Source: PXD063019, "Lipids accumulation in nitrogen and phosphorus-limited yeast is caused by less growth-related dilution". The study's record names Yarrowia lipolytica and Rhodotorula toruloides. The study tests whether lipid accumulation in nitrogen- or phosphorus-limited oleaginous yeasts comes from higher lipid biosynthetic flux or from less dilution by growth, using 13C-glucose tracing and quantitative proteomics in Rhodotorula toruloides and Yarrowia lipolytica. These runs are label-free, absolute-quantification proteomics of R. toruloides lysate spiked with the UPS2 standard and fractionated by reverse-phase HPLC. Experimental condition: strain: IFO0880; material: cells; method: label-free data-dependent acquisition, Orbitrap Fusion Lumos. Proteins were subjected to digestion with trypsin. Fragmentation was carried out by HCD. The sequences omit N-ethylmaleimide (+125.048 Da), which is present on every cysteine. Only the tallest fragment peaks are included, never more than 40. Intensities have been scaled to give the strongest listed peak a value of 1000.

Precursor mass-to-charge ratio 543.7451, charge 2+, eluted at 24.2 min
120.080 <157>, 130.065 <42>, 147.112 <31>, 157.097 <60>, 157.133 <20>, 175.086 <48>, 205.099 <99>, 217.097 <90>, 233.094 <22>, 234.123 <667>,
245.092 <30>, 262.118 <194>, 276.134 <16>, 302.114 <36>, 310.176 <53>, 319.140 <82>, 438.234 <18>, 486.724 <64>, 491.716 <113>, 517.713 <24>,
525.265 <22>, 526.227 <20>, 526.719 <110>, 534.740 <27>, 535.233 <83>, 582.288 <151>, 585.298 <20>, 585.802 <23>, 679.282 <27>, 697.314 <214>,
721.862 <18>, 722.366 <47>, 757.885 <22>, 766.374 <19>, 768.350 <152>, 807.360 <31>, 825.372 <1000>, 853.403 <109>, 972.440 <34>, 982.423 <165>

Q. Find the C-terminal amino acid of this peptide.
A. Lysine (K)

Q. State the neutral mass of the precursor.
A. 1085.476 Da, from (m/z − 1.00728) × 2.

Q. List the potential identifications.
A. NFGADGSQYK
Posterior probability: 99%

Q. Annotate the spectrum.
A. 147.11 -> y1, 310.18 -> y2, 438.23 -> y3, 525.27 -> y4, 582.29 -> y5, 697.31 -> y6, 768.35 -> y7, 825.37 -> y8, 972.44 -> y9, 486.72 -> y9^2+, 262.12 -> b2, 319.14 -> b3, 807.36 -> y8-18, 245.09 -> b2-17, 302.11 -> b3-17, 234.12 -> a2, 534.74 -> precursor-18^2+, 535.23 -> precursor-17^2+, 276.13 -> internal-FGA, 120.08 -> imm. F